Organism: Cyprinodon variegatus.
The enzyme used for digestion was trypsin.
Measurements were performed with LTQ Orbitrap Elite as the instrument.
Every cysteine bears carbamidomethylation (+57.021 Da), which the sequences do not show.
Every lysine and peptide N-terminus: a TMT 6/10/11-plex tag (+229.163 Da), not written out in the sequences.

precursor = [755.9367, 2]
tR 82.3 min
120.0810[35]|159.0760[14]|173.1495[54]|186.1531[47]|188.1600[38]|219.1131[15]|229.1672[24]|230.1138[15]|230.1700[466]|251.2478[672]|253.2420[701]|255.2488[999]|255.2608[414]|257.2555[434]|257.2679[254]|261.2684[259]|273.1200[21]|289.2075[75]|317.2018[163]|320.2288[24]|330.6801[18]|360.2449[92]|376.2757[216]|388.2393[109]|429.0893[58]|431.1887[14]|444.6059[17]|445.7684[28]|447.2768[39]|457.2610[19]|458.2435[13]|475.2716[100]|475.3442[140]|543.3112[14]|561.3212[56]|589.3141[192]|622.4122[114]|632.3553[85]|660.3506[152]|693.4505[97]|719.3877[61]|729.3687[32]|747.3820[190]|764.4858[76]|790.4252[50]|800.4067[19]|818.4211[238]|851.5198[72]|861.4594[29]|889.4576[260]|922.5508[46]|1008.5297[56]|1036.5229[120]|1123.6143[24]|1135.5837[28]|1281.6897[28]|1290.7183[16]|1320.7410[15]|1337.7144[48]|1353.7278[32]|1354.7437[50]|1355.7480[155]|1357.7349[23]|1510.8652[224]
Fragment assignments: y1 +K (376.2757), y2 +V (475.3442), y3 +F (622.4122), y4 +A (693.4505), y5 +A (764.4858), y6 +S (851.5198), y7 +A (922.5508), b1 +S (317.2018), b2 +A (388.2393), b3 +S (475.2716), b4 +N (589.3141), b5 +A (660.3506), b6 +S (747.3820), b7 +A (818.4211), b8 +A (889.4576), b9 +F (1036.5229), b10 +V (1135.5837), b3-18 (457.2610), b6-18 (729.3687), b7-18 (800.4067), a1 (289.2075), a2 (360.2449), a3 (447.2768), a4 (561.3212), a5 (632.3553), a6 (719.3877), a7 (790.4252), a8 (861.4594), a9 (1008.5297), p (1510.8652), internal ASA (230.1138), internal ASN (273.1200), immonium F (120.0810), cleaved tag (230.1700)
Match: SASNASAAFVK
Certainty: very high, 99%
Modified residues: only the fixed ones
Formula: C61[13C]8H113N15[15N]2O20
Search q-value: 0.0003
Observed mass: 1509.859 Da